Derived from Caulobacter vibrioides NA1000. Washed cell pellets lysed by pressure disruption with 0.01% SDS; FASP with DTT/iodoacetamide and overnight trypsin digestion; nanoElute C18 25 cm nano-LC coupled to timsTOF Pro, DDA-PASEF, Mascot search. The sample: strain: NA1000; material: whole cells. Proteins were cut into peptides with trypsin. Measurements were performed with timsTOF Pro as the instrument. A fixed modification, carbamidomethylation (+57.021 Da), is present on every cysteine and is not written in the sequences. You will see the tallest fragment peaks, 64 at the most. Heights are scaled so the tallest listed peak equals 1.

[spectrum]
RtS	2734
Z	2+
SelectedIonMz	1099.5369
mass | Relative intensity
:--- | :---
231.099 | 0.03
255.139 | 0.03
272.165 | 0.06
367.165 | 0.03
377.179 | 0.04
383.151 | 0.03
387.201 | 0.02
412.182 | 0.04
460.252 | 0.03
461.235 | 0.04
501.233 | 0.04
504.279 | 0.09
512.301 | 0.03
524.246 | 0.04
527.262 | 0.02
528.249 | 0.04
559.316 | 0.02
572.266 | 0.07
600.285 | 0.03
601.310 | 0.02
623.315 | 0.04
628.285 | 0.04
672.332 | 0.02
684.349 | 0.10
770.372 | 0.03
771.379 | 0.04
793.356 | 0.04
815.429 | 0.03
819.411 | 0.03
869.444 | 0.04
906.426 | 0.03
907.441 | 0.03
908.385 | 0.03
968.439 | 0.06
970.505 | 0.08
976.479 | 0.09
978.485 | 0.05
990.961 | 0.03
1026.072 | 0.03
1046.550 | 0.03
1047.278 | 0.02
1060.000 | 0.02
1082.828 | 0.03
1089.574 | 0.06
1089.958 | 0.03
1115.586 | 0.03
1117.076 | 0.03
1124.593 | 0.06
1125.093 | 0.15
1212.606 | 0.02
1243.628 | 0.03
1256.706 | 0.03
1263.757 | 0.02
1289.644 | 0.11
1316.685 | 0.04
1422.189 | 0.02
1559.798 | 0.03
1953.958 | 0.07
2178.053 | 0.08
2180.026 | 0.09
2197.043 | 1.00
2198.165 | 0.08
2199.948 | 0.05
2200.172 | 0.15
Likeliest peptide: AQTEAAIEEADVSLFVFDSR
Probability: 90%
Mods: none
Monoisotopic mass: 2197.0539 Da
Precursor mass error: +2.4 ppm
Explained intensity: 10%
Bonds covered: 7 of 19
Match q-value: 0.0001
Source protein: GTPase Der (der, A0A0H3CA55)
Organism: Caulobacter vibrioides
Residues whose order the peaks leave open: A1-A5, I7-V12, S13-L14, D18-R20
Peak labels:
377.179 → y3+
412.182 → b4-H2O+
501.233 → b5+
524.246 → y4+
572.266 → b6+
623.315 → y5+
770.372 → y6+
970.505 → y8+